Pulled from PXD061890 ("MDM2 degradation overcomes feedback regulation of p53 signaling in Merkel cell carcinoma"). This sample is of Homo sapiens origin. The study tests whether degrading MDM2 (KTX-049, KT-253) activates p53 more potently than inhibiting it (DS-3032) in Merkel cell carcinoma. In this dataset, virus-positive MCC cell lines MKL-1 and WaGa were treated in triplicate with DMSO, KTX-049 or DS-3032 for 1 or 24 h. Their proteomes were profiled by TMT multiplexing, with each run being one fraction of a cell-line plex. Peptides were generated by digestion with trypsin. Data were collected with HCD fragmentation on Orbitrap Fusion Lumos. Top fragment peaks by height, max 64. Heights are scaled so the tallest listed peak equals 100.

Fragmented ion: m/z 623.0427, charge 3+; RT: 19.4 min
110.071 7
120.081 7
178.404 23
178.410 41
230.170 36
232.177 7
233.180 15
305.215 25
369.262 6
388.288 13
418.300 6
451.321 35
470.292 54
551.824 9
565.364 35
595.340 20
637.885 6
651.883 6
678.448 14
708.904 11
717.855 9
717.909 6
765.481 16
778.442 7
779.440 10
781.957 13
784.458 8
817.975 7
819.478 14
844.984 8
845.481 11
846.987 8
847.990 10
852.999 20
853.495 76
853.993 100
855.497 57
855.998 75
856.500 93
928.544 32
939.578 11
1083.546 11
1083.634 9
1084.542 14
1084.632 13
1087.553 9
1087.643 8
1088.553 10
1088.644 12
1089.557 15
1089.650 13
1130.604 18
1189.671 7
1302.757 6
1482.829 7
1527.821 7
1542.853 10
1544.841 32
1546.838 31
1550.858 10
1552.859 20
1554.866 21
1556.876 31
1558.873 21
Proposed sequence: [TMTpro]-K[TMTpro]SDYSLNK[TMTpro] - 99%
Modifications: a TMTpro tag on the N-terminus, a TMTpro tag on K1 and a TMTpro tag on K8
Monoisotopic mass: 1866.1032 Da
Precursor mass error: +1.6 ppm
Intensity explained: 24%
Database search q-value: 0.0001
Protein match: Syndetin (VPS50, Q96JG6)
Organism: Homo sapiens
Explained peaks: [(305.215, "whole tag"), (369.262, "b1++"), (451.321, "y1"), (470.292, "b3++"), (551.824, "b4++"), (565.364, "y2"), (595.340, "b5++"), (651.883, "b6++"), (678.448, "y3"), (708.904, "b7++"), (765.481, "y4"), (928.544, "y5"), (939.578, "b3"), (1084.632, "b4-H2O"), (1130.604, "y7"), (1189.671, "b5"), (1302.757, "b6")]